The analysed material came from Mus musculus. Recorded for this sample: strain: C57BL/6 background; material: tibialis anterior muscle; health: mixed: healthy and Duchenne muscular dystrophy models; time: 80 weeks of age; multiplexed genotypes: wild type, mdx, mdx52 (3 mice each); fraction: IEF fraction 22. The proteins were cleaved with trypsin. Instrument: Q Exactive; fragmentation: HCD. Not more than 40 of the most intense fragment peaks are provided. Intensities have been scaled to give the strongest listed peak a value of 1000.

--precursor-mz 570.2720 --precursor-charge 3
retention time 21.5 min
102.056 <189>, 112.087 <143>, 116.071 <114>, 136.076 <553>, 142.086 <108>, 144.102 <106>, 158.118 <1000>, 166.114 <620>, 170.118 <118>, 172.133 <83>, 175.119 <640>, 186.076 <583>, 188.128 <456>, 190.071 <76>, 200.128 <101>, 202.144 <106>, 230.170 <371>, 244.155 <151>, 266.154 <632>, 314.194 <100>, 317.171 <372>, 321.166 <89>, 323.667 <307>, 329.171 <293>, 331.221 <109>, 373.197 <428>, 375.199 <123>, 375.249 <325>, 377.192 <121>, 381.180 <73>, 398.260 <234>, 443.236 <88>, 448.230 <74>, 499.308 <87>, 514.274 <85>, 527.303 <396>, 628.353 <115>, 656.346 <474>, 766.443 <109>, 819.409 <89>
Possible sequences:
  (+229.16)-PAEEYEDDAERR - 0.99
Modifications: a TMT 6/10/11-plex tag on the N-terminus; Formula: C68[13C]4H110N19[15N]O28; Bond coverage: 9 of 11; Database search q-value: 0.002; From protein: Titin (Ttn, A2ASS6); Protein's organism: Mus musculus; Measured neutral mass: 1707.794 Da
Ions assigned:
102.056 → imm(E)
112.087 → imm(R-NH3)
136.076 → imm(Y)
166.114 → y2++
175.119 → y1
230.170 → whole tag
266.154 → y4++
314.194 → y2-NH3
323.667 → y5++
331.221 → y2
381.180 → y6++
398.260 → b2
443.236 → y3-NH3
499.308 → a3
514.274 → y4-NH3
527.303 → b3
628.353 → a4
656.346 → b4
819.409 → b5